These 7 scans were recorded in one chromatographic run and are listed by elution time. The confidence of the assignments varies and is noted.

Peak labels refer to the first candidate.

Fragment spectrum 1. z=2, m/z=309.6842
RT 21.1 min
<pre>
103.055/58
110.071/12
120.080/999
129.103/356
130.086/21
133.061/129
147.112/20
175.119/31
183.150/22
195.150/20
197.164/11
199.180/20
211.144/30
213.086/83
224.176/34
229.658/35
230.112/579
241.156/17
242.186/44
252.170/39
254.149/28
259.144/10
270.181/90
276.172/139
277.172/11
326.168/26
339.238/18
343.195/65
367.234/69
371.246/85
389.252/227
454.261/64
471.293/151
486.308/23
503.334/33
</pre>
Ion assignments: -
Top candidate: unidentified

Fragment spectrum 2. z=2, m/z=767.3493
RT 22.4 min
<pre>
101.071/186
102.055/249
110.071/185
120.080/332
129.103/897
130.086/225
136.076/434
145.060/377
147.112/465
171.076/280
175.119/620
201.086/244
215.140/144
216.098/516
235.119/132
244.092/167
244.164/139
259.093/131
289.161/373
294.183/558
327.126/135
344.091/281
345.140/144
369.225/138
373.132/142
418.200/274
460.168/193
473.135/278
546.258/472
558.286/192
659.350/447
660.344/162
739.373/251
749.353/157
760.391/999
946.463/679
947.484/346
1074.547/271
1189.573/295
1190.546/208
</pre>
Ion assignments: -
Top candidate: unidentified

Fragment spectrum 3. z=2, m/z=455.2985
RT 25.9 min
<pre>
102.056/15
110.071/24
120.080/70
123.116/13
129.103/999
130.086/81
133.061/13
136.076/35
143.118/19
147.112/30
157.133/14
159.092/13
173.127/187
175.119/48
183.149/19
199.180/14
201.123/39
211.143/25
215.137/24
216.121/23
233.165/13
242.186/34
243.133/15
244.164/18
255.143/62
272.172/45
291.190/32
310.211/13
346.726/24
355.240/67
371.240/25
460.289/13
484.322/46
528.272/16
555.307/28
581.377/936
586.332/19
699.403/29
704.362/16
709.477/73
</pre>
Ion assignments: -
Top candidate: no peptide assigned

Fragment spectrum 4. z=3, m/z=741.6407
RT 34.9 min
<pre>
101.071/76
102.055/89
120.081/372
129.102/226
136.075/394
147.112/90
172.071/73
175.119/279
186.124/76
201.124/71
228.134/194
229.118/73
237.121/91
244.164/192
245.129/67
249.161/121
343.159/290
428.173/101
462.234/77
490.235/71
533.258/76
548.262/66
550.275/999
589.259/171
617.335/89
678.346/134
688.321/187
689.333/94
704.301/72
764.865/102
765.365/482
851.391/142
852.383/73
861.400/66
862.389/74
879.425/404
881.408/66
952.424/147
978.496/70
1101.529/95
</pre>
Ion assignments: -
Top candidate: no reliable match

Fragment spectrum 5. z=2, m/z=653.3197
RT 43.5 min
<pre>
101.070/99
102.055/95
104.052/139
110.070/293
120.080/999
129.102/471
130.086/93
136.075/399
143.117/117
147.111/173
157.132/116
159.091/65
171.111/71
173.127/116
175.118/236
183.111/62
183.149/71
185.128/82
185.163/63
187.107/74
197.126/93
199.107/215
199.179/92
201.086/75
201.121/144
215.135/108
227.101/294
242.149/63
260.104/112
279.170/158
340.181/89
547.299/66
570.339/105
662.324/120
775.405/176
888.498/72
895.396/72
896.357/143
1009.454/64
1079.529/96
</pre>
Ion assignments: -
Top candidate: not identified

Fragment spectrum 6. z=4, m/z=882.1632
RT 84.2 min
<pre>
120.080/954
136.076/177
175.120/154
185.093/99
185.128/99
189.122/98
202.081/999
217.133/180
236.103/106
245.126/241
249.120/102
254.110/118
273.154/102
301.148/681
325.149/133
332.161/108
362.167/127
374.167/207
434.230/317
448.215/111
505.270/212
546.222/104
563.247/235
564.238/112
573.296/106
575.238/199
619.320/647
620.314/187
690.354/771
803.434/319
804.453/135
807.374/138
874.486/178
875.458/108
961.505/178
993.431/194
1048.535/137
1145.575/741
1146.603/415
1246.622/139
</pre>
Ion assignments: -
Top candidate: not identified

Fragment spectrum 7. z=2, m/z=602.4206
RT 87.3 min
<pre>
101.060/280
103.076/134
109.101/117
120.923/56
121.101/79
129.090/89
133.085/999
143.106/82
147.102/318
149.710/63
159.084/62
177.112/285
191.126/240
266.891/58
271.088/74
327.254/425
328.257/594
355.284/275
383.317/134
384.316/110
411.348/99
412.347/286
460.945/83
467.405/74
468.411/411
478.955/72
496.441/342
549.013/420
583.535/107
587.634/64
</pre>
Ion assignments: -
Top candidate: no confident match

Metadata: The specimen is from Arabidopsis thaliana. The study asks how heat stress changes the nuclear proteome of Arabidopsis seedlings. Nuclei were isolated from 15-day-old Col-0 seedlings at 22 °C, after 37 °C for 4 h or 24 h, and after 24 h recovery at 22 °C, with three biological replicates each, and analysed by label-free quantification. Sample conditions: strain: Col-0; material: seedling nuclei; time: 15-day-old seedlings; medium: MS medium with 1% sucrose; extract: nuclear protein extract. Digestion enzyme: trypsin. Note that the instrument was Q Exactive Plus.